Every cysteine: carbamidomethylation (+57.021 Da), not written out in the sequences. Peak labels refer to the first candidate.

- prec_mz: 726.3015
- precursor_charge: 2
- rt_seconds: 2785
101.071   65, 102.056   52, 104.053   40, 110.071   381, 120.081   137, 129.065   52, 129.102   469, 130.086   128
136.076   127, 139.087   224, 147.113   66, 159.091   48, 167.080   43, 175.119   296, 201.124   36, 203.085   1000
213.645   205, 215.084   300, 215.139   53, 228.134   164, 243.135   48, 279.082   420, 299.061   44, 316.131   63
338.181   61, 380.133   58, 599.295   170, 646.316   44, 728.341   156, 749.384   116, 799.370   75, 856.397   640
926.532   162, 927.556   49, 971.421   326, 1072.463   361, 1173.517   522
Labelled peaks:
856.397  y7
1173.517  y10
279.082  b2
1072.463  y9
971.421  y8
215.084  b2-64
175.119  y1
599.295  y4
728.341  y5
120.081  imm(F)
136.076  imm(Y)
799.370  y6
101.071  internal GA-28
316.131  b3-64
338.181  y2
380.133  b3
129.065  internal GA
102.056  imm(E)
104.053  imm(M)
Putative peptide: M[+15.9949]MTTDGAEFNYR, probability 0.50 / MM[+15.9949]TTDGAEFNYR, probability 0.45
Measured neutral mass: 1450.588 Da

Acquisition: Material from Dreissena polymorpha was analysed. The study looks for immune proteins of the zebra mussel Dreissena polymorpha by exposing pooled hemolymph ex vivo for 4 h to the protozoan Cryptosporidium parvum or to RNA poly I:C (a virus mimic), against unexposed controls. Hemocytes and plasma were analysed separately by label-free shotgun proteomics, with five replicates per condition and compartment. Proteins were digested with trypsin. MS used: Q Exactive HF.